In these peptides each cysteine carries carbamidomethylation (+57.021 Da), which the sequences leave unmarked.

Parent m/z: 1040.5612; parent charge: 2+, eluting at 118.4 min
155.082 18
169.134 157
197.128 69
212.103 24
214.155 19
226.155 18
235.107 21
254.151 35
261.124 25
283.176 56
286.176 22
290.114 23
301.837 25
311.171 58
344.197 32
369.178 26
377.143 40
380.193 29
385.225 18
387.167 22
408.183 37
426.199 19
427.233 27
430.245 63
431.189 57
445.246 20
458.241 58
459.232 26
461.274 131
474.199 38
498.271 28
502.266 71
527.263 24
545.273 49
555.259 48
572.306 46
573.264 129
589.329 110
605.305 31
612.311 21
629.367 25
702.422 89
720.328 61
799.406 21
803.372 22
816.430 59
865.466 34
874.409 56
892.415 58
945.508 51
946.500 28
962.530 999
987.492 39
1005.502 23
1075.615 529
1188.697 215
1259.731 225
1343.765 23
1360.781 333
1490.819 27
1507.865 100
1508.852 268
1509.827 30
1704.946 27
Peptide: DFGGPVFTAILPYLQSNLK (confidence 0.99)
Mods: none
Monoisotopic mass: 2079.1041 Da
Share of listed intensity explained: 79%
Bonds covered: 12 of 18
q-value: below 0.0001
Explained peaks:
155.082  int. GP
169.134  int. PV-CO
197.128  int. PV
212.103  int. GGP
235.107  a2
254.151  int. GPV
261.124  int. PY
286.176  int. TAI
311.171  int. GGPV
344.197  int. PVF
377.143  b4
445.246  int. PVFT
461.274  y4
474.199  b5
502.266  int. PYLQ
545.273  a6
555.259  b6-H2O
572.306  y5-NH3
573.264  b6
589.329  y5
629.367  int. PVFTAI
702.422  y6
720.328  b7
803.372  b8-H2O
865.466  y7
874.409  b9-H2O
892.415  b9
945.508  y8-NH3
962.530  y8
987.492  b10-H2O
1005.502  b10
1075.615  y9
1188.697  y10
1259.731  y11
1343.765  y12-NH3
1360.781  y12
1490.819  y13-NH3
1507.865  y13

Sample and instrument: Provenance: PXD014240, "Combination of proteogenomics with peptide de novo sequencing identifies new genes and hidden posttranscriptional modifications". The sample is from Sordaria macrospora. Experimental condition: strain: R19027 (wild type); genotype: wild type; genome: PRJNA391581; material: mycelium; time: 7 days; medium: BMM liquid medium; method: trypsin digestion, pH 8. The proteins were cleaved with trypsin.